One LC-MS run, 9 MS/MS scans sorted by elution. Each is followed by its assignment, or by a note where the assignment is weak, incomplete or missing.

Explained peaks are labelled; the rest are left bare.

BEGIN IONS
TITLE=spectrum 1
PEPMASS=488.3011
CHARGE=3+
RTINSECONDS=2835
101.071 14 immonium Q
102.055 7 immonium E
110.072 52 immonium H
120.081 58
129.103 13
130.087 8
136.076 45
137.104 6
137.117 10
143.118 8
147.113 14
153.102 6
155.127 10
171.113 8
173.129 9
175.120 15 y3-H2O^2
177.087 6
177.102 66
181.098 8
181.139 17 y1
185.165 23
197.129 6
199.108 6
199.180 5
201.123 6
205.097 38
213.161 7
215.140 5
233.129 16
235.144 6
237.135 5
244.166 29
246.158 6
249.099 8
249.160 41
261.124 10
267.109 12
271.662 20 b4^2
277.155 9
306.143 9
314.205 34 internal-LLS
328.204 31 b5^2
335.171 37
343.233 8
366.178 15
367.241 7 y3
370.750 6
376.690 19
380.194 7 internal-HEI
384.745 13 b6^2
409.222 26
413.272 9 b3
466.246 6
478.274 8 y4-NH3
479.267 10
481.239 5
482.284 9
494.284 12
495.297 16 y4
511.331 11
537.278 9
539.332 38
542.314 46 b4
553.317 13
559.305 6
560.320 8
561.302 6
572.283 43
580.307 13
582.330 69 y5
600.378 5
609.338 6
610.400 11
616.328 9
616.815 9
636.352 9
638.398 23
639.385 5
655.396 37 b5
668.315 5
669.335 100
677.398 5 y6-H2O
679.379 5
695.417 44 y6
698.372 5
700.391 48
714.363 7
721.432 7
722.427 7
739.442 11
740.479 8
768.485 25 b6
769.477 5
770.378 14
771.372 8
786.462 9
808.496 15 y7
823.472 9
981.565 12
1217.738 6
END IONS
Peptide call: LR[Label:13C(6)]HEILLSQSVR[Label:13C(6)]
ID confidence: secure
Cleavages seen: 8 of 11; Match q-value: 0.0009; Source protein: Delta-1-pyrroline-5-carboxylate synthase (ALDH18A1, P54886); Taxon: Homo sapiens

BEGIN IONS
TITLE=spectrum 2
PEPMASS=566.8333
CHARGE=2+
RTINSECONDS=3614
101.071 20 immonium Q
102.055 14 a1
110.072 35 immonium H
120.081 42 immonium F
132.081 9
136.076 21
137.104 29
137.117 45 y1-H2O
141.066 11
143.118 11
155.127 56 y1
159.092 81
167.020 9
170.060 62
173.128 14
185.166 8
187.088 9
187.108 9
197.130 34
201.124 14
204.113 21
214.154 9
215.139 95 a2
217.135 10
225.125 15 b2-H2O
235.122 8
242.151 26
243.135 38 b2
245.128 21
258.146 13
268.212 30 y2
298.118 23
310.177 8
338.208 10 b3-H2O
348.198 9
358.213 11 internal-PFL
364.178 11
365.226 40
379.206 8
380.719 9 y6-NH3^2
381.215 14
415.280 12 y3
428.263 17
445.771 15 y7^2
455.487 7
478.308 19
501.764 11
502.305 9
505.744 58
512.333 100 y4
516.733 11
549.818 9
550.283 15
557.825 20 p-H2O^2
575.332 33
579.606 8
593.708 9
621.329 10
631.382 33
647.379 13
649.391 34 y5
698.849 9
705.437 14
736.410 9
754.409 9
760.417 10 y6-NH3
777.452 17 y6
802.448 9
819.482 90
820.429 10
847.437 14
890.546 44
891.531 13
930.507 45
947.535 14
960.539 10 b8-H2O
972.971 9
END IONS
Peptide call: ELLQHPFLK[Label:13C(6)15N(2)]
ID confidence: secure
Cleavages seen: 7 of 8; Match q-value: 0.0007

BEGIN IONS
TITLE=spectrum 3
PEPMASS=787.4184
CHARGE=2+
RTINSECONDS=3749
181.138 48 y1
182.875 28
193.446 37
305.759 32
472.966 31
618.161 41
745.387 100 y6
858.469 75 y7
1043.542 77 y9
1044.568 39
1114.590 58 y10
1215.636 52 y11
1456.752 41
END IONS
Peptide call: LSSATANALYSSNLR[Label:13C(6)]
ID confidence: probable
Cleavages seen: 6 of 14; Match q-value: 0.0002; Source protein: Protein FAM83H (FAM83H, Q6ZRV2); Taxon: Homo sapiens

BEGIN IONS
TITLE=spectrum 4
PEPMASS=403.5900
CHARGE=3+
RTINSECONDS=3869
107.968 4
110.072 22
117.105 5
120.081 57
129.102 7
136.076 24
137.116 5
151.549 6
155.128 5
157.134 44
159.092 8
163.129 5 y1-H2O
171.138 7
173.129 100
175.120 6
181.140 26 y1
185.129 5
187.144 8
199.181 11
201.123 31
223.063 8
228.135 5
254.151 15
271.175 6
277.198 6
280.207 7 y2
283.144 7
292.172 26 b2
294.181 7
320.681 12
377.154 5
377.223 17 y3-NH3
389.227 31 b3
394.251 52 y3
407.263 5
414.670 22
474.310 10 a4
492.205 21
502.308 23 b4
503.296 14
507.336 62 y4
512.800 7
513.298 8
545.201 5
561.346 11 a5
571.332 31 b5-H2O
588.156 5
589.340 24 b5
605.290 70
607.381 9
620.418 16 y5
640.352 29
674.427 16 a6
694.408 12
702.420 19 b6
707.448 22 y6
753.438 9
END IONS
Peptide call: R[Label:13C(6)]EPLSLINVR[Label:13C(6)]
ID confidence: secure
Cleavages seen: 8 of 9; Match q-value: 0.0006; Source protein: Serine/threonine-protein phosphatase PGAM5, mitochondrial (PGAM5, Q96HS1); Taxon: Homo sapiens

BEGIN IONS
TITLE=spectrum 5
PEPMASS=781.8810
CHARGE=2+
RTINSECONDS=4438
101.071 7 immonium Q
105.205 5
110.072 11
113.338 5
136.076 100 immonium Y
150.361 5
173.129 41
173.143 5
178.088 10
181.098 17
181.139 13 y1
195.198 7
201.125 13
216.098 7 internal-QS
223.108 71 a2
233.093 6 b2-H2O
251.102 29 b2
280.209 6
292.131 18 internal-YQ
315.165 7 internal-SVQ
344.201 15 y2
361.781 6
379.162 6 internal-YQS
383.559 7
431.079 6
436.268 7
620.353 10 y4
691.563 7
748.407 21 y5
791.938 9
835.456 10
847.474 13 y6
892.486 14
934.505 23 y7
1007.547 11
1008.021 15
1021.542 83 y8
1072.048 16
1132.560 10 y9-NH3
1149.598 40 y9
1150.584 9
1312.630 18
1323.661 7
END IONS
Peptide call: SYYQSSVQYLYR[Label:13C(6)]
ID confidence: secure
Cleavages seen: 9 of 11; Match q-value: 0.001; Source protein: Dynein axonemal assembly factor 5 (DNAAF5, Q86Y56); Taxon: Homo sapiens

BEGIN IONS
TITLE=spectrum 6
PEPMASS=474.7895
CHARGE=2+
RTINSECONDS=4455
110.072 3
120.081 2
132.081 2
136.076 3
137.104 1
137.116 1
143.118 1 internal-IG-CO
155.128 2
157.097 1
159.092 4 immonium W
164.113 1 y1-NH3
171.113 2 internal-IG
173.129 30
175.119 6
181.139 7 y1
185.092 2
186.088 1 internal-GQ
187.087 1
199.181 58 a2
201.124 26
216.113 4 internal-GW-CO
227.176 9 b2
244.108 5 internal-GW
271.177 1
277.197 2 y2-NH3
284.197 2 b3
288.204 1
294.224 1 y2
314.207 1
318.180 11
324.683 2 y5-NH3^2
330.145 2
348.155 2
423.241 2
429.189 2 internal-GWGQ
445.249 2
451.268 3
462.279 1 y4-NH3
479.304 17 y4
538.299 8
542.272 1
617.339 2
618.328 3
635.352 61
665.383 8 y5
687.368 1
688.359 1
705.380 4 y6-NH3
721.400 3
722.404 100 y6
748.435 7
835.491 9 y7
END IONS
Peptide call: LIGWGQIR[Label:13C(6)]
ID confidence: secure
Cleavages seen: 6 of 7; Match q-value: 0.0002

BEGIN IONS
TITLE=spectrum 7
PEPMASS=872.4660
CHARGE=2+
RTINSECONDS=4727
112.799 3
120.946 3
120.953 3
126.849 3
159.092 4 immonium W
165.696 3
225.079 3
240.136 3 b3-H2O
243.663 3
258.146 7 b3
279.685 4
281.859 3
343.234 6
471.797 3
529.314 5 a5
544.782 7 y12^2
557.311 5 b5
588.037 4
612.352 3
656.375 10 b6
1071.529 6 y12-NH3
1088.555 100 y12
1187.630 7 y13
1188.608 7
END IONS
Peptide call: LGSLWVPGGQGGSGNPVR[Label:13C(6)]
ID confidence: uncertain

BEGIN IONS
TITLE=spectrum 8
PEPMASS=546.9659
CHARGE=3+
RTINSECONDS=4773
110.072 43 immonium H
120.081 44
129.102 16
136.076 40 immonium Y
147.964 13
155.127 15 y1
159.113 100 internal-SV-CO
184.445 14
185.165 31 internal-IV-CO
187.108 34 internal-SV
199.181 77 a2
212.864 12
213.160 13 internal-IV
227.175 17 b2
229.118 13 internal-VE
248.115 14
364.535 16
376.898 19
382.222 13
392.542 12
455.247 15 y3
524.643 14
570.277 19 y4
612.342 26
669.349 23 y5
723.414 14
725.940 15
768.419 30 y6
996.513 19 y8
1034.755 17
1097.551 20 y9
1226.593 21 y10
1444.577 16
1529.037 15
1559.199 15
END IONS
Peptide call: LISVETDIVVDHYK[Label:13C(6)15N(2)]
ID confidence: secure
Cleavages seen: 9 of 13; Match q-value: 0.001; Source protein: Heat shock protein 75 kDa, mitochondrial (TRAP1, Q12931); Taxon: Homo sapiens

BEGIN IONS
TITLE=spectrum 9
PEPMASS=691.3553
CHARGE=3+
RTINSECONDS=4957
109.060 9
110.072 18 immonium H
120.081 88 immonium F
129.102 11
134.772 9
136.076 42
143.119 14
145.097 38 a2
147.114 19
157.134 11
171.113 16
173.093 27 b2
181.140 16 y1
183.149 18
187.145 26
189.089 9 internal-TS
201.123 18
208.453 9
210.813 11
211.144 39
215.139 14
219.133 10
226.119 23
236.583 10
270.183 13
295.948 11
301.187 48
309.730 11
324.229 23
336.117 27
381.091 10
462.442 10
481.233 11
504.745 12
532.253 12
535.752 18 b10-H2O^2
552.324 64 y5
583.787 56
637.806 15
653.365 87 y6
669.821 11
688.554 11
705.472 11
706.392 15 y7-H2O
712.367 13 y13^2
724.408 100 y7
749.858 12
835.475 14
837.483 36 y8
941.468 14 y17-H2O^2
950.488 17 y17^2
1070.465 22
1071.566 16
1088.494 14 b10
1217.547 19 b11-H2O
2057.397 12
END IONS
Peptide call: ATSEIFHSQSFLATGSNLR[Label:13C(6)]
ID confidence: probable
Cleavages seen: 8 of 18; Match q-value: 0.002; Source protein: Septin-10 (SEPTIN10, Q9P0V9); Taxon: Homo sapiens

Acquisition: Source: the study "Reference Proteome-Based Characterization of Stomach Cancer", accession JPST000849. Organism(s): Homo sapiens. Recorded for this sample: strain: SNU-1; material: cells; health: stomach cancer; fraction: fraction 7. Peptides were produced with trypsin as the protease. Instrument: Q Exactive; fragmentation: HCD.